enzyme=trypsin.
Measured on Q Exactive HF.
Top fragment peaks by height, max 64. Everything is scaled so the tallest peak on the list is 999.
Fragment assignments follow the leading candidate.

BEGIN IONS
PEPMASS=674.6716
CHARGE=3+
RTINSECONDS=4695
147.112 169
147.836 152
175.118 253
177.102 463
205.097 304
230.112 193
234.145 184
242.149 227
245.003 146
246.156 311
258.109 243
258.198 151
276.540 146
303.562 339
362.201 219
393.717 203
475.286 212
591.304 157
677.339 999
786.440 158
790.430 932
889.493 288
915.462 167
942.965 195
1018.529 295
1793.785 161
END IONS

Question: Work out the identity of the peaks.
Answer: y1 (147.112) | a2 (177.102) | b2 (205.097) | internal QT (230.112) | y2 (234.145) | internal LQ (242.149) | internal QE (258.109) | y3 (362.201) | y4 (475.286) | y6 (677.339) | y7 (790.430) | y8 (889.493) | y9 (1018.529)

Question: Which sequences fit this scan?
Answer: GFQTEAELQEVISDLQSK
Estimated confidence: firm

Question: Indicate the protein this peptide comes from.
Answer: DNA repair protein RAD50 (RAD50, G3X6W2), residues 687 to 704.

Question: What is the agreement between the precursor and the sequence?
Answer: The computed m/z is 674.6724; the error is therefore -1.2 ppm.

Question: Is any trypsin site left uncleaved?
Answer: No, none.

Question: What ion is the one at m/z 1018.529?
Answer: m/z 1018.529 is identified as y9, representing the last 9 residues (EVISDLQSK), charge 1+.